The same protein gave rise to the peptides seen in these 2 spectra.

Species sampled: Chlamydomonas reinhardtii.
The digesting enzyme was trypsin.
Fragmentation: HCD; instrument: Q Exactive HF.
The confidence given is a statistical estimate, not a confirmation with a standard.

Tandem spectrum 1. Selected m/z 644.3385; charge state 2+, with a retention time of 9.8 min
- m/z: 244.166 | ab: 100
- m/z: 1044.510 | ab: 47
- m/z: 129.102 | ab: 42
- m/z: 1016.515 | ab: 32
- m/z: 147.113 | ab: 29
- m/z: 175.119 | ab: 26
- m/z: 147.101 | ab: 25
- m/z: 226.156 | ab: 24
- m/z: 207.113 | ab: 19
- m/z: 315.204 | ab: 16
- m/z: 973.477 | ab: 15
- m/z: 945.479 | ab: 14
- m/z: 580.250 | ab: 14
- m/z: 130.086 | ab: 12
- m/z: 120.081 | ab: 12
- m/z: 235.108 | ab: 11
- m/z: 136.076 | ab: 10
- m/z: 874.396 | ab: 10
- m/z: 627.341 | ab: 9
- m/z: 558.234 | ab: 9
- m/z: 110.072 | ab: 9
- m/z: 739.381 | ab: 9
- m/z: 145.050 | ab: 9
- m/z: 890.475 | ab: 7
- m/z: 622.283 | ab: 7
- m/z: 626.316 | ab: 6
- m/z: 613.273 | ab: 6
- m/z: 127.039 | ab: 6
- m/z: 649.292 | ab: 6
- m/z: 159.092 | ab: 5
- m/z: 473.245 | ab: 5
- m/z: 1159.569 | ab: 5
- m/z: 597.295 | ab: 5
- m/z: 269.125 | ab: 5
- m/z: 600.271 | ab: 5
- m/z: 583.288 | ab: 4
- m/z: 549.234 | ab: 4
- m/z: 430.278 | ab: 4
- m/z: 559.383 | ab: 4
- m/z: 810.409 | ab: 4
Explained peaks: 129.10 (y1-H2O) | 130.09 (y1-NH3) | 136.08 (imm(Y)) | 147.11 (y1) | 207.11 (a2) | 226.16 (y2-H2O) | 235.11 (b2) | 244.17 (y2) | 315.20 (y3) | 649.29 (b5) | 874.40 (b8) | 945.48 (a9) | 973.48 (b9) | 1016.52 (a10) | 1044.51 (b10)
Candidates:
  AYEERPGAVAPK	99%

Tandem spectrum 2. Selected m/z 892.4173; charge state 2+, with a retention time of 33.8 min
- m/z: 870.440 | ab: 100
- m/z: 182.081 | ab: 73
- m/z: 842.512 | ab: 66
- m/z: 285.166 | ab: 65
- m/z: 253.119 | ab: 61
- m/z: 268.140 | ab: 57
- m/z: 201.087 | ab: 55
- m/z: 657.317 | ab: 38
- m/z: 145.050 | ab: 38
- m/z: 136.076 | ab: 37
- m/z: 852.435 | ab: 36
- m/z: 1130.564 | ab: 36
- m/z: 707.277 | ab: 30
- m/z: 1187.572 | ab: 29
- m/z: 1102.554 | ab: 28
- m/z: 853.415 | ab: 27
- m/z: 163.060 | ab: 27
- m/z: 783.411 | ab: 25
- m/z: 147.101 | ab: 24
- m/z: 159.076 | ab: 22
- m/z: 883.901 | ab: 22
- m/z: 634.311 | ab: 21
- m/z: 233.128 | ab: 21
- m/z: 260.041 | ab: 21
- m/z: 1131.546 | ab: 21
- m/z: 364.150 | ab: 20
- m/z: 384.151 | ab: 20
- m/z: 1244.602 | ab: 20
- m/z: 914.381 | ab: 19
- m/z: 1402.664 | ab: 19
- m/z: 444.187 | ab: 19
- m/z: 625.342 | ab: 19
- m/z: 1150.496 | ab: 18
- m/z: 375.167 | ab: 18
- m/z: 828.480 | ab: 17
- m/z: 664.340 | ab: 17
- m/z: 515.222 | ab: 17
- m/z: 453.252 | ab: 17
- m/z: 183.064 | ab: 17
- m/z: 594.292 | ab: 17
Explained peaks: 136.08 (imm(Y)) | 159.08 (internal-GT) | 182.08 (y1) | 201.09 (internal-AE) | 253.12 (y2) | 268.14 (b2-NH3) | 285.17 (b2) | 364.15 (y3-H2O) | 375.17 (internal-PYGG) | 453.25 (b4) | 594.29 (b12^2) | 625.34 (b6) | 657.32 (b14-H2O^2) | 664.34 (b7-H2O) | 783.41 (b8) | 852.44 (b9-H2O) | 853.42 (b9-NH3) | 870.44 (b9) | 883.90 (p-NH3^2) | 914.38 (y9) | 1130.56 (b11) | 1187.57 (b12) | 1244.60 (b13) | 1402.66 (b15)
Candidates:
  QRPATAGTSPYGGSAEAY	99%

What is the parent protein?
Uncharacterized protein (CHLRE_08g375050v5, A8IZF3).

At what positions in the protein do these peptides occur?
AYEERPGAVAPK (46-57), QRPATAGTSPYGGSAEAY (207-224).

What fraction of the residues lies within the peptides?
10% (30 of 287 residues).